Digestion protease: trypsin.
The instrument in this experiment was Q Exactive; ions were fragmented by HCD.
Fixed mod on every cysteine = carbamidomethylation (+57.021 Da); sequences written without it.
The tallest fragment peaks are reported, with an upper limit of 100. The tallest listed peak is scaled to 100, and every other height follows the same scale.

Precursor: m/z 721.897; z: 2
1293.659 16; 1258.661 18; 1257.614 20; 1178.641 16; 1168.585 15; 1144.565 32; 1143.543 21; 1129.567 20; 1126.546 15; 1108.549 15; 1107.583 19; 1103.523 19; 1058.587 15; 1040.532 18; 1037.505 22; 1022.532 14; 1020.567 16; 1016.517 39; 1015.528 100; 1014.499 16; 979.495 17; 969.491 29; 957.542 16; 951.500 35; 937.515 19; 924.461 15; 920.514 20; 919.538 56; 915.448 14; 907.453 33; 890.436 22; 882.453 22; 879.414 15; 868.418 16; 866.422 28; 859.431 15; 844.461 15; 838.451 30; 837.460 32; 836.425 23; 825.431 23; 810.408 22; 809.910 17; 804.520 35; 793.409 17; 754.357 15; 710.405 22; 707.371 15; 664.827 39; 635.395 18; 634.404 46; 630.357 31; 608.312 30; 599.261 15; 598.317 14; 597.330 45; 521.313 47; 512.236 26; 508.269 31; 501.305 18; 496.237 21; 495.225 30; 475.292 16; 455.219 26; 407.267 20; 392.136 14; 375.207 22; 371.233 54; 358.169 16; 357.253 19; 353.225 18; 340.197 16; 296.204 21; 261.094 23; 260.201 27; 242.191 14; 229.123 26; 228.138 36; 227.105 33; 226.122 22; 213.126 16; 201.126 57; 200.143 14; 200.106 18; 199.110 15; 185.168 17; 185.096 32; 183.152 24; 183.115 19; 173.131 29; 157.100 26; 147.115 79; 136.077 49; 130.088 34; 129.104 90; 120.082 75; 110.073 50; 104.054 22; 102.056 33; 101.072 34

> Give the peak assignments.
101.072,imm Q
102.056,imm E
129.104,y1-H2O
130.088,y1-NH3
147.115,y1
173.131,a2
183.115,b2-H2O
201.126,b2
242.191,y2-H2O
260.201,y2
296.204,b3-H2O
371.233,y3-NH3
475.292,y4
508.269,y8++
1015.528,y8
1037.505,b9-H2O
1129.567,y9

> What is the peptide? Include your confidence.
ISLNPEQWSQLK (0.99)

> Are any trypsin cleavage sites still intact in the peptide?
None were missed.

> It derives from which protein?
Activated RNA polymerase II transcriptional coactivator p15 (SUB1, P53999), residues 103 to 114.

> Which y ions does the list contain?
y1, y2, y4, y8 and y9.